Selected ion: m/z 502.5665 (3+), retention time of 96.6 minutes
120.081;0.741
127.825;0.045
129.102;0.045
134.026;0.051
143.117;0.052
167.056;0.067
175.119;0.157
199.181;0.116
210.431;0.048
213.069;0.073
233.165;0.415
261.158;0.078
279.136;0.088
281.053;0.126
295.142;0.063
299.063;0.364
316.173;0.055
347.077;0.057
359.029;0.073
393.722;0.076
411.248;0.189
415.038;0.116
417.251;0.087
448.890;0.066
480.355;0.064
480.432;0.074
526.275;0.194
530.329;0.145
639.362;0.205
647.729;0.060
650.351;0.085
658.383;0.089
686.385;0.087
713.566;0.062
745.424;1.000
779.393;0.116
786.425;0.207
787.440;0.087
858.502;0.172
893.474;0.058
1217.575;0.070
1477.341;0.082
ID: C[Carboxymethyl]PENAFFLDHVR
Estimated confidence: 90%
PTMs: carboxymethylation on C1; Chemical formula: C67H96N18O20S; Matched intensity: 30%; Cleavages seen: 5 of 11; Measured neutral mass: 1504.678 Da; Residues whose order the peaks leave open: C1-F6, H10-V11
Fragment ions:
- 175.119: y1
- 411.248: y3
- 526.275: y4
- 639.362: y5
- 786.425: y6
- 393.722: y6(2+)
- 134.026: a1
- 120.081: immonium F

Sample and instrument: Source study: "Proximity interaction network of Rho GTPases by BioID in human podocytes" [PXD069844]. The biological source of the sample is Homo sapiens. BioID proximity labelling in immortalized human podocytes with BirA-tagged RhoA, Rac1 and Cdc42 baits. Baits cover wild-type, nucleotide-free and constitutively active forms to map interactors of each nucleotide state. The sample: material: immortalized podocytes, streptavidin pulldown. Digestion of the proteins employed trypsin. What were the spectra measured on? Orbitrap Fusion.